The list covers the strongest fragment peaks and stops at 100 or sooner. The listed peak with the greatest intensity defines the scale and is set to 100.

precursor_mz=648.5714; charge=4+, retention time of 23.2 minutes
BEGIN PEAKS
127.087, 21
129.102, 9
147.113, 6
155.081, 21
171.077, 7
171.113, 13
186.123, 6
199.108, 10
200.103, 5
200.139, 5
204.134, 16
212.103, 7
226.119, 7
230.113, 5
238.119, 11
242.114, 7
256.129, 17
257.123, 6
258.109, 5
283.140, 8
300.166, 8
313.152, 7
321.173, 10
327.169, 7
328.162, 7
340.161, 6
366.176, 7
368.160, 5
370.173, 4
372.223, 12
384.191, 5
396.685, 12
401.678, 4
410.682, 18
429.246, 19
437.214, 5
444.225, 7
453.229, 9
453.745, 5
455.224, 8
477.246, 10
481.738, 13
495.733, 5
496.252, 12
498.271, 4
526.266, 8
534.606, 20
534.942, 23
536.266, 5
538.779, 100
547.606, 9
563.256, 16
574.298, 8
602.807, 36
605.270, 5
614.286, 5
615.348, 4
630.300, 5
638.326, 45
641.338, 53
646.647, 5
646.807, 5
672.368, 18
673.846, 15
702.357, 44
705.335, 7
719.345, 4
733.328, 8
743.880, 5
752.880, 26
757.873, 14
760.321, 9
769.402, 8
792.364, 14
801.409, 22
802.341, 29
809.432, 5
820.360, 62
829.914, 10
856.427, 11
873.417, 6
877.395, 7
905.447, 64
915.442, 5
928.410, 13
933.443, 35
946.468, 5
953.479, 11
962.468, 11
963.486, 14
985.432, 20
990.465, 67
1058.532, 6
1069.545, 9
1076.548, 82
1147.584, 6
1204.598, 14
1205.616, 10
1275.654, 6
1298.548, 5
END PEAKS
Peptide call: GERGYP(ox)GSIGPTGAAGAP(ox)GPHGSVGPAGK (favoured)
Annotated peaks:
127.087: internal GP-CO
129.102: y1-H2O
147.113: y1
155.081: internal GP
171.077: internal P(ox)G
171.113: internal IG
186.123: y2-H2O
199.108: internal PT
200.103: internal GAA
204.134: y2
212.103: internal TGA-H2O
226.119: internal GPA
230.113: internal TGA
238.119: internal GPT-H2O
242.114: internal GAP(ox)
256.129: internal GPT
257.123: internal GAAG
258.109: internal P(ox)GS
283.140: internal GPAG
313.152: internal GPTG
327.169: internal PTGA
372.223: y4
401.678: b8-H2O^2
410.682: b8^2
429.246: y5
453.745: y10^2
455.224: internal PTGAAG
495.733: b10^2
534.606: y19^3
534.942: y19^3 M+1
538.779: y12^2
563.256: b5
574.298: y13^2
602.807: y14^2
614.286: b13-H2O^2
615.348: y7
638.326: y15^2
672.368: y8
673.846: y16^2
702.357: y17^2
705.335: a7
733.328: b7
743.880: y18-H2O^2
752.880: y18^2
792.364: a8
801.409: y19^2
802.341: b8-H2O
809.432: y9
820.360: b8
829.914: y20^2
905.447: a9
915.442: b9-H2O
933.443: b9
946.468: y11-NH3
962.468: a10
990.465: b10
1058.532: y12-H2O
1076.548: y12
1147.584: y13
1204.598: y14
1275.654: y15

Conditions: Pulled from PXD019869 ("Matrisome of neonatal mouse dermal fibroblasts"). The sample under study is from Mus musculus. Proteins were digested with trypsin. Instrument | LTQ Orbitrap Velos.